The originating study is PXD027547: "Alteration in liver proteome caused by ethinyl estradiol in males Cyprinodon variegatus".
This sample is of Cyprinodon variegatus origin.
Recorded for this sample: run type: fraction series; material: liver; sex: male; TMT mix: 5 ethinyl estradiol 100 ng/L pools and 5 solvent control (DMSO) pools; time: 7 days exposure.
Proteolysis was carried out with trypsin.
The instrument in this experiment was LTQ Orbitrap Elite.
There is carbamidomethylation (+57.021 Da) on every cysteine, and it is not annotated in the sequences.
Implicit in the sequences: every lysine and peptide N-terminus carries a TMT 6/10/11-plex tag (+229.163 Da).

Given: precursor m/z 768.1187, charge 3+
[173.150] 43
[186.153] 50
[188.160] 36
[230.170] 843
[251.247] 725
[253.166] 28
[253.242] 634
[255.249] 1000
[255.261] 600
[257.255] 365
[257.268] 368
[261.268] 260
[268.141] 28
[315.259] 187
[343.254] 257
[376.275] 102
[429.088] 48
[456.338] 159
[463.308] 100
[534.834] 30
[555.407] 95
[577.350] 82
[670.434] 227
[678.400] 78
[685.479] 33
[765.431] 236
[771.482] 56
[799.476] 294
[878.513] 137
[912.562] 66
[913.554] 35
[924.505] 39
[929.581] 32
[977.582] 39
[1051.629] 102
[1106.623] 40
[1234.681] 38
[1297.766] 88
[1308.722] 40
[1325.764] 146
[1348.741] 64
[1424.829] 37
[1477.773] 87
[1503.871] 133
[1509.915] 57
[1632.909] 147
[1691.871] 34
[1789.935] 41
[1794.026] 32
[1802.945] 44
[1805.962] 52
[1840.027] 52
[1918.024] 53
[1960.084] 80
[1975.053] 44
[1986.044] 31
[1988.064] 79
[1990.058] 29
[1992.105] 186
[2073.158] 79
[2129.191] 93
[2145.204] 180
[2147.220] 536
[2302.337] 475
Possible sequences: {"IIVDELRQEVISTNSK": "99%"}
Modified residues: only the fixed ones | Chemical formula: C95[13C]8H178N24[15N]2O32 | Error: +1.4 ppm | Intensity explained: 42% | Protein match: Small ribosomal subunit protein RACK1 (A0A3Q2DCN2) | Location: 265-280 | Order not shown by the fragments: none
Fragment annotation: {"intact tag": 230.170, "a1": 315.259, "b1": 343.254, "y1": 376.275, "b2": 456.338, "y2": 463.308, "b7^2": 534.834, "b3": 555.407, "y3": 577.350, "b4": 670.434, "y4": 678.400, "y5": 765.431, "a5": 771.482, "b5": 799.476, "y6": 878.513, "b6": 912.562, "y7": 977.582, "b7-17": 1051.629, "y8": 1106.623, "y9": 1234.681, "a9": 1297.766, "b9": 1325.764, "b10": 1424.829, "y11": 1503.871, "y12": 1632.909, "b14": 1840.027, "y15": 1960.084, "precursor": 2302.337}